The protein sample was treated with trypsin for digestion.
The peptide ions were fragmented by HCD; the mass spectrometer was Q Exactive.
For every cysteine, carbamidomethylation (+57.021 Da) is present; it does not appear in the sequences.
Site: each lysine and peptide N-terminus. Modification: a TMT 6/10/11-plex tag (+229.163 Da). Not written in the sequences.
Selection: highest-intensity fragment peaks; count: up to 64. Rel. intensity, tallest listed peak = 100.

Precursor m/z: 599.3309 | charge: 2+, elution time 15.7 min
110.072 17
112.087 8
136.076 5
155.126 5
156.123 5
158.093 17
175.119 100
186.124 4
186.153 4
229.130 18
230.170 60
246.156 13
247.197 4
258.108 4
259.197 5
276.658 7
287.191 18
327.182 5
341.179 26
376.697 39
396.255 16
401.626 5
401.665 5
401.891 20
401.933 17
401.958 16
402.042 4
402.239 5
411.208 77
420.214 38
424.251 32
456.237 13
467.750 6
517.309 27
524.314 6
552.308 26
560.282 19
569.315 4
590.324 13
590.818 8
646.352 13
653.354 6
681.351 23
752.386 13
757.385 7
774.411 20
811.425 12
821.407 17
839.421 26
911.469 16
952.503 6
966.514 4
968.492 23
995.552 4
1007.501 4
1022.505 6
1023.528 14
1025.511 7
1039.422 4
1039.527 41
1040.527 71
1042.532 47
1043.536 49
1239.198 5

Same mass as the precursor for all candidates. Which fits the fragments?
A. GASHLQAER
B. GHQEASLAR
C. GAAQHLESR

The answer is B. Ion types: b and y; matched: 5 for A, 17 for B and 5 for C.

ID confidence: confident, 99%
Assignments: 110.072 -> imm. H, 112.087 -> imm. R-NH3, 158.093 -> y1-NH3, 175.119 -> y1, 229.130 -> y2-NH3, 230.170 -> tag ion, 246.156 -> y2, 258.108 -> internal-QE, 259.197 -> a1, 287.191 -> b1, 341.179 -> b4^2+, 376.697 -> b5^2+, 396.255 -> a2, 411.208 -> b6-H2O^2+, 420.214 -> b6^2+, 424.251 -> b2, 456.237 -> y8^2+, 467.750 -> b7-H2O^2+, 517.309 -> y5, 524.314 -> a3, 552.308 -> b3, 590.324 -> prec-H2O^2+, 590.818 -> prec-NH3^2+, 646.352 -> y6, 653.354 -> a4, 681.351 -> b4, 752.386 -> b5, 757.385 -> y7-NH3, 774.411 -> y7, 811.425 -> a6, 821.407 -> b6-H2O, 839.421 -> b6, 911.469 -> y8, 952.503 -> b7